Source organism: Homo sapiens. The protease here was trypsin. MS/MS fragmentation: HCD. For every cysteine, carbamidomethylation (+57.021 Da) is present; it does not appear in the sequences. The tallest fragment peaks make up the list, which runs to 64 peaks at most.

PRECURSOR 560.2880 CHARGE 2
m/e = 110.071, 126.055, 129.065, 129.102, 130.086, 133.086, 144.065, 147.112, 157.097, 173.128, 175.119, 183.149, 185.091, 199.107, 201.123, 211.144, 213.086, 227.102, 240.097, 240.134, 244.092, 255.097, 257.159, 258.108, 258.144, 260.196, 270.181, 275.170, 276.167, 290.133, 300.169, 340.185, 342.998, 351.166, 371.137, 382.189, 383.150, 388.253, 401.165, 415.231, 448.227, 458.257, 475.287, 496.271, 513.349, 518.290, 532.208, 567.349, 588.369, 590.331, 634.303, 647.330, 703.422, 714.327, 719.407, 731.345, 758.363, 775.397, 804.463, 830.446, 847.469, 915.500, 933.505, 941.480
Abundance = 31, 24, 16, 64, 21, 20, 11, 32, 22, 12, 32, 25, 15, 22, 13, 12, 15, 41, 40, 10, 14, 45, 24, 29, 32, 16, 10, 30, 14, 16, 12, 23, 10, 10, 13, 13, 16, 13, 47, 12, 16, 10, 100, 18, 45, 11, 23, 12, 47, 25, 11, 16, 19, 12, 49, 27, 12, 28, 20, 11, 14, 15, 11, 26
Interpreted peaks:
y1 +K 147.112
y2 +Q 275.170
y3 +I 388.253
y4 +S 475.287
y5 +I 588.369
y6 +M 719.407
y7 +Q 847.469
b1 +(ac)-T 144.065
b3 +EQ 401.165
b4 +M 532.208
y1-H2O 129.102
y1-NH3 130.086
y2-H2O 257.159
y2-NH3 258.144
y4-NH3 458.257
y7-NH3 830.446
y7-H2O^2 415.231
b2-H2O 255.097
b3-H2O 383.150
Rank 1: (ac)-TEQMISIQK [0.99]
Modified residues: acetylation on the N-terminus
Chemical formula: C47H82N12O17S
Precursor error: -2.4 ppm
Backbone bonds with an ion: 8 of 8
Species: Homo sapiens
Neutral mass: 1118.561 Da
Order not fixed by the main ion series: none